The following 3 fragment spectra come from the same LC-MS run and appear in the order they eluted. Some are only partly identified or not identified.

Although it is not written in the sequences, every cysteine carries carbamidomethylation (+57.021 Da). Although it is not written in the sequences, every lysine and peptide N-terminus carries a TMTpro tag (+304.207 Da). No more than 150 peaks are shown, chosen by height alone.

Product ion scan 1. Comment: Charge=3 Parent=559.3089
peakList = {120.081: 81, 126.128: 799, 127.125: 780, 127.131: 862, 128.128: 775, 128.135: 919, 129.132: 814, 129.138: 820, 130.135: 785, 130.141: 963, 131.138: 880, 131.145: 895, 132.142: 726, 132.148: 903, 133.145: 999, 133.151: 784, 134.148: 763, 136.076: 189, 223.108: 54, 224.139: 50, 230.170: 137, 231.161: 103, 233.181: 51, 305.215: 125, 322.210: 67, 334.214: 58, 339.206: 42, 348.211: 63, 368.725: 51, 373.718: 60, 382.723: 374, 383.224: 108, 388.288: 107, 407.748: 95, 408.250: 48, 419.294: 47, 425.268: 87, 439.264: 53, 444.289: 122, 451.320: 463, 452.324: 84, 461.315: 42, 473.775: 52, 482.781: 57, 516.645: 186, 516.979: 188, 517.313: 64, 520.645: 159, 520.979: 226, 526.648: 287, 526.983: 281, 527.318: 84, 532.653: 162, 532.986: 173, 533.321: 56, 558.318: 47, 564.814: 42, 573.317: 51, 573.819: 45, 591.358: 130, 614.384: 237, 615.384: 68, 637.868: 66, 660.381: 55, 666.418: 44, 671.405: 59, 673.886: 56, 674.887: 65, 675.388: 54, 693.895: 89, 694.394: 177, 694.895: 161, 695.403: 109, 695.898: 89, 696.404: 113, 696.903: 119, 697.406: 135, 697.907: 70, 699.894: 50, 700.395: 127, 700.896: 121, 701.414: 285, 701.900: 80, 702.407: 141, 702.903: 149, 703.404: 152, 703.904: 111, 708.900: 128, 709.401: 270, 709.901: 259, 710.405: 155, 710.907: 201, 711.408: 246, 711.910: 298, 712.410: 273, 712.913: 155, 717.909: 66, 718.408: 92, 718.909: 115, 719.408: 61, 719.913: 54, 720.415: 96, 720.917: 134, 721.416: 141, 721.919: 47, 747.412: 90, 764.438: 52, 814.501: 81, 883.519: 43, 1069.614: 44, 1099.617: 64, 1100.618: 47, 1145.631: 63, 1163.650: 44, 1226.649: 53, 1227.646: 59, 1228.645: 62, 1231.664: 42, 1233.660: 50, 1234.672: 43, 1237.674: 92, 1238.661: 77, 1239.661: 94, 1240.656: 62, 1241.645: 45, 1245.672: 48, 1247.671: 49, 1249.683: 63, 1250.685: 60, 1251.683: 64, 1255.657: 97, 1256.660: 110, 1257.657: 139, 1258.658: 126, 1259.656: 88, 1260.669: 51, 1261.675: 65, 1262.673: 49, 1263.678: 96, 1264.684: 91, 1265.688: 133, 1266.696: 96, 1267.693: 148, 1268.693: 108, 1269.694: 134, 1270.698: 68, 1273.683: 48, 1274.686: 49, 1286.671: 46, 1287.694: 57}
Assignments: {"451.320": "y1", "614.384": "y2", "701.414": "y3", "814.501": "y4", "461.315": "b1", "231.161": "b1^2", "348.211": "b3^2", "883.519": "y5-H3PO4", "591.358": "b2-NH3", "339.206": "b3-H2O^2", "764.438": "b4-H3PO4", "382.723": "b4-H3PO4^2", "439.264": "b5-H3PO4^2", "482.781": "b6-H3PO4^2", "526.648": "parent-H3PO4^3", "120.081": "Imm-F", "136.076": "Imm-Y", "305.215": "intact tag", "126.128": "reporter", "127.125": "reporter", "127.131": "reporter", "128.128": "reporter", "128.135": "reporter", "129.132": "reporter", "129.138": "reporter", "130.135": "reporter", "130.141": "reporter", "131.138": "reporter", "131.145": "reporter", "132.142": "reporter", "132.148": "reporter", "133.145": "reporter", "133.151": "reporter", "134.148": "reporter", "383.224": "b4-H3PO4^2 M+1", "452.324": "y1 M+1", "526.983": "parent-H3PO4^3 M+1", "527.318": "parent-H3PO4^3 M+2", "615.384": "y2 M+1"}
What it could be:
  RFSS(+79.97)LSYK (90%)
  RFS(+79.97)SLSYK (10%)
Too few site-determining ions to place the modification firmly.

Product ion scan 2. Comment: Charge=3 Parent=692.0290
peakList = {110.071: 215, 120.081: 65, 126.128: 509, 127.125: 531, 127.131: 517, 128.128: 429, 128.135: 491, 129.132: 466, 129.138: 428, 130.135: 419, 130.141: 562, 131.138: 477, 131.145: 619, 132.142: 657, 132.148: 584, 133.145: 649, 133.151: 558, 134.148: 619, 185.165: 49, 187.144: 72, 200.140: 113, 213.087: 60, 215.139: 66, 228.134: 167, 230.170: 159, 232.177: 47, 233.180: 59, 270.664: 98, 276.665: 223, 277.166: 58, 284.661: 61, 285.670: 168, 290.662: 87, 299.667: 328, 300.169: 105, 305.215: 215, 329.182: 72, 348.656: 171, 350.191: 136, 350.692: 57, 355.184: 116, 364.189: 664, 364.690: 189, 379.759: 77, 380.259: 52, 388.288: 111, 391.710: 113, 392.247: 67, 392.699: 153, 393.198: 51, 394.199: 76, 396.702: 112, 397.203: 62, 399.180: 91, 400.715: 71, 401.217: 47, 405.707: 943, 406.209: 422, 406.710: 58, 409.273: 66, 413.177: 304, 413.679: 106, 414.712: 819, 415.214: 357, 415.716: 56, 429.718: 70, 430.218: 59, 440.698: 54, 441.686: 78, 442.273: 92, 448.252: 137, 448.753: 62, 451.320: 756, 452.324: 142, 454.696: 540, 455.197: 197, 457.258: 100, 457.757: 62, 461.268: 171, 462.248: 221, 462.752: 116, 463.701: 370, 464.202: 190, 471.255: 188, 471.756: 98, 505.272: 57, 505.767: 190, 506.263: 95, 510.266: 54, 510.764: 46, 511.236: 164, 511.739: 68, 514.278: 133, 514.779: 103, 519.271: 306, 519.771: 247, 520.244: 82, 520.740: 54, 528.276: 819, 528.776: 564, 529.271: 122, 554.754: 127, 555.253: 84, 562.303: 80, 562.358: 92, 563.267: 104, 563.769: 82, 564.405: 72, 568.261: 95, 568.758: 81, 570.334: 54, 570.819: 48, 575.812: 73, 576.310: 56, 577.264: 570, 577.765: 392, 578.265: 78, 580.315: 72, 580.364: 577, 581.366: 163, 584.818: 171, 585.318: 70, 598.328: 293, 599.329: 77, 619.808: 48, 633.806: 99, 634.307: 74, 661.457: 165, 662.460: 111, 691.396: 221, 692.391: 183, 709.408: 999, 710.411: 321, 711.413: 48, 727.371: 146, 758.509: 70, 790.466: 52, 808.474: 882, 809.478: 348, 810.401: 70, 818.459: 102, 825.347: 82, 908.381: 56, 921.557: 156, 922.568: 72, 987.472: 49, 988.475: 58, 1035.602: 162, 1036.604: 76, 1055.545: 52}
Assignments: {"451.320": "y1", "580.364": "y2", "709.408": "y3", "808.474": "y4", "921.557": "y5", "1035.602": "y6", "392.247": "b1", "348.656": "b3^2", "825.347": "b4", "413.177": "b4^2", "463.701": "b5^2", "520.244": "b6^2", "577.264": "b7^2", "633.806": "b8^2", "562.358": "y2-H2O", "691.396": "y3-H2O", "790.466": "y4-H2O", "461.268": "b2-H3PO4", "598.328": "b3-H3PO4", "299.667": "b3-H3PO4^2", "727.371": "b4-H3PO4", "364.189": "b4-H3PO4^2", "908.381": "b5-H2O", "414.712": "b5-H3PO4^2", "454.696": "b5-H2O^2", "471.255": "b6-H3PO4^2", "511.236": "b6-H2O^2", "1055.545": "b7-H3PO4", "528.276": "b7-H3PO4^2", "568.261": "b7-H2O^2", "584.818": "b8-H3PO4^2", "187.144": "int. TL-CO", "200.140": "int. LN-CO", "215.139": "int. TL", "228.134": "int. LN", "329.182": "int. TLN", "110.071": "Imm-H", "305.215": "intact tag", "126.128": "reporter", "127.125": "reporter", "127.131": "reporter", "128.128": "reporter", "128.135": "reporter", "129.132": "reporter", "129.138": "reporter", "130.135": "reporter", "130.141": "reporter", "131.138": "reporter", "131.145": "reporter", "132.142": "reporter", "132.148": "reporter", "133.145": "reporter", "133.151": "reporter", "134.148": "reporter", "300.169": "b3-H3PO4^2 M+1", "364.690": "b4-H3PO4^2 M+1", "413.679": "b4^2 M+1", "415.214": "b5-H3PO4^2 M+1", "415.716": "b5-H3PO4^2 M+2", "452.324": "y1 M+1", "455.197": "b5-H2O^2 M+1", "464.202": "b5^2 M+1", "471.756": "b6-H3PO4^2 M+1", "511.739": "b6-H2O^2 M+1", "528.776": "b7-H3PO4^2 M+1", "568.758": "b7-H2O^2 M+1", "577.765": "b7^2 M+1", "578.265": "b7^2 M+2", "581.366": "y2 M+1", "585.318": "b8-H3PO4^2 M+1", "599.329": "b3-H3PO4 M+1", "634.307": "b8^2 M+1", "710.411": "y3 M+1", "711.413": "y3 M+2", "809.478": "y4 M+1", "922.568": "y5 M+1", "1036.604": "y6 M+1"}
What it could be:
  SS(+79.97)HETLNIVEEK (85%)
  S(+79.97)SHETLNIVEEK (15%)
Too few site-determining ions to place the modification firmly.

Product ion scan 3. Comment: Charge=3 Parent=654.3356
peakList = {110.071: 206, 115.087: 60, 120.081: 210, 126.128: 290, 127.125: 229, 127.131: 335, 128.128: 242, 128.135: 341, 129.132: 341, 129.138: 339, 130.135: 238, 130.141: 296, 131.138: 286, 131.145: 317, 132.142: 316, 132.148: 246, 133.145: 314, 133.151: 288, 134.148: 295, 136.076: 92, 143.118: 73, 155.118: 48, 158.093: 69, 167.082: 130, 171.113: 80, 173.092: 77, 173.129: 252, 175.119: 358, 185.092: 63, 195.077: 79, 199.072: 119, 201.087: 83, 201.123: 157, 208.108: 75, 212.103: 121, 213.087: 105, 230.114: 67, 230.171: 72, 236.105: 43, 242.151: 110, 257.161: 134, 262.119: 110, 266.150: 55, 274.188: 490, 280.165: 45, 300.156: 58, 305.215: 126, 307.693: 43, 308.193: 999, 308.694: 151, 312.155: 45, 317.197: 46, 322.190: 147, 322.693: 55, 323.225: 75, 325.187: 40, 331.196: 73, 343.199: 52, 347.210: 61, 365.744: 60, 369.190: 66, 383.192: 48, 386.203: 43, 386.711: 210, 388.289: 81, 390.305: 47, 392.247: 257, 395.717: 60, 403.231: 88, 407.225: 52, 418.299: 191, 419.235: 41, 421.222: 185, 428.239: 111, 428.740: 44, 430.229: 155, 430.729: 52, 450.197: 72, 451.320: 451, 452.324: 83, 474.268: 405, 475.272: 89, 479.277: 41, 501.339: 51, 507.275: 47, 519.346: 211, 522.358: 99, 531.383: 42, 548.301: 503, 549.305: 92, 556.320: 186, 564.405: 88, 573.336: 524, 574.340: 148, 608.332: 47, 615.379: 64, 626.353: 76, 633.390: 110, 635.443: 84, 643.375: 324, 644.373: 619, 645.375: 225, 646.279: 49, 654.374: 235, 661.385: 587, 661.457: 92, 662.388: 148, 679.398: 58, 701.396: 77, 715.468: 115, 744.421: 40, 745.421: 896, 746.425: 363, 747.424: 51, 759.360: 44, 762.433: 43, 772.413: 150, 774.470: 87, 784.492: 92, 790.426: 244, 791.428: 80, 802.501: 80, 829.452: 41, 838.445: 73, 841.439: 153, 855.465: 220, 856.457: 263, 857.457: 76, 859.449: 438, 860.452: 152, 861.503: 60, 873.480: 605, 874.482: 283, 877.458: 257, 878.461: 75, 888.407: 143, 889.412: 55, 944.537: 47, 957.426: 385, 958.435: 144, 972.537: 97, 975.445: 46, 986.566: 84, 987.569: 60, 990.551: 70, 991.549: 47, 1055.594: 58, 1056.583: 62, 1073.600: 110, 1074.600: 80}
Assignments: {"175.119": "y1", "274.188": "y2", "403.231": "y3", "474.268": "y4", "573.336": "y5", "644.373": "y6", "745.421": "y7", "873.480": "y8", "986.566": "y9", "1073.600": "y10", "392.247": "b1", "646.279": "b3", "759.360": "b4", "888.407": "b5", "975.445": "b6", "158.093": "y1-NH3", "257.161": "y2-NH3", "386.203": "y3-NH3", "855.465": "y8-H2O", "856.457": "y8-NH3", "428.239": "y8-H2O^2", "1055.594": "y10-H2O", "548.301": "b3-H3PO4", "661.385": "b4-H3PO4", "790.426": "b5-H3PO4", "877.458": "b6-H3PO4", "957.426": "b6-H2O", "990.551": "b7-H3PO4", "143.118": "int. AV-CO", "171.113": "int. AV", "173.092": "int. TA", "173.129": "int. SL-CO", "201.087": "int. AE", "201.123": "int. SL", "212.103": "int. QT-H2O", "230.114": "int. QT", "242.151": "int. LQ", "300.156": "int. VAE", "325.187": "int. LQT-H2O", "343.199": "int. LQT", "430.229": "int. SLQT", "305.215": "intact tag", "126.128": "reporter", "127.125": "reporter", "127.131": "reporter", "128.128": "reporter", "128.135": "reporter", "129.132": "reporter", "129.138": "reporter", "130.135": "reporter", "130.141": "reporter", "131.138": "reporter", "131.145": "reporter", "132.142": "reporter", "132.148": "reporter", "133.145": "reporter", "133.151": "reporter", "134.148": "reporter", "428.740": "y8-H2O^2 M+1", "475.272": "y4 M+1", "549.305": "b3-H3PO4 M+1", "574.340": "y5 M+1", "645.375": "y6 M+1", "662.388": "b4-H3PO4 M+1", "746.425": "y7 M+1", "747.424": "y7 M+2", "791.428": "b5-H3PO4 M+1", "857.457": "y8-NH3 M+1", "874.482": "y8 M+1", "878.461": "b6-H3PO4 M+1", "889.412": "b5 M+1", "958.435": "b6-H2O M+1", "987.569": "y9 M+1", "991.549": "b7-H3PO4 M+1", "1074.600": "y10 M+1"}
What it could be:
  SS(+79.97)SLESLQTAVAEVR (50%)
  SSS(+79.97)LESLQTAVAEVR (45%)
Too few site-determining ions to place the modification firmly.

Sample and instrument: Sample: Homo sapiens. The proteins underwent trypsin digestion. The instrument was Orbitrap Exploris 480, and the fragmentation method was HCD.